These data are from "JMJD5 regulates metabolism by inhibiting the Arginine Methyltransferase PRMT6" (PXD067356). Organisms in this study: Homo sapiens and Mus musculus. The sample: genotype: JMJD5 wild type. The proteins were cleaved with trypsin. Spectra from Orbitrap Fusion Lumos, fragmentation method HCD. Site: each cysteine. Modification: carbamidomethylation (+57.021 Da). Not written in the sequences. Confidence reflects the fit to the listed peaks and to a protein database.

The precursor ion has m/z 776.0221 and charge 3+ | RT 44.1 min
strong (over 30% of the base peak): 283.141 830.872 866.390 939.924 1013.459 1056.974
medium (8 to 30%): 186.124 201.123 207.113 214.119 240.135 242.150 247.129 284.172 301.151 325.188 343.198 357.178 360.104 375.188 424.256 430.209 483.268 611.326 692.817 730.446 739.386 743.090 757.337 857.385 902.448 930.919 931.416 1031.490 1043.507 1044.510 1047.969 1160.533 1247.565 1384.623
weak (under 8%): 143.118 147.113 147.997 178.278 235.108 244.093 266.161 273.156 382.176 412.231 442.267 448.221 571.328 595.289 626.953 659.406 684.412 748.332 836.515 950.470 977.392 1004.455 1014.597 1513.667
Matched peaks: 147.11 -> y1+ +K, 284.17 -> y2+ +H, 412.23 -> y3+ +Q, 483.27 -> y4+ +A, 611.33 -> y5+ +Q, 739.39 -> y6+ +Q, 902.45 -> y7+ +Y, 1031.49 -> y8+ +E, 1160.53 -> y9+ +E, 1247.57 -> y10+ +S, 1384.62 -> y11+ +H, 692.82 -> y11++, 1513.67 -> y12+ +E, 757.34 -> y12++, 830.87 -> y13++ +F, 866.39 -> y14++ +A, 939.92 -> y15++ +F, 1013.46 -> y16++ +F, 1056.97 -> y17++ +S, 214.12 -> b2+ +(+43.01)-GL, 301.15 -> b3+ +S, 448.22 -> b4+ +F, 595.29 -> b5+ +F, 266.16 -> y2-H2O+, 748.33 -> y12-H2O++, 857.39 -> y14-H2O++, 930.92 -> y15-H2O++, 931.42 -> y15-NH3++, 1004.46 -> y16-H2O++, 1047.97 -> y17-H2O++, 283.14 -> b3-H2O+, 430.21 -> b4-H2O+, 186.12 -> a2+, 273.16 -> a3+, 201.12 -> int LS, 207.11 -> int SF-CO, 235.11 -> int SF, 382.18 -> int SFF
What it could be: {"(+43.01)-GLSFFAFEHSEEYQQAQHK": 0.85}
Modified residues: carbamylation on the N-terminus
Molecular formula: C105H144N28O33
Monoisotopic mass: 2325.0451 Da
Intensity explained: 77%
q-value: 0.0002
Measured neutral mass: 2325.044 Da
Order not fixed by the main ion series: G1-L2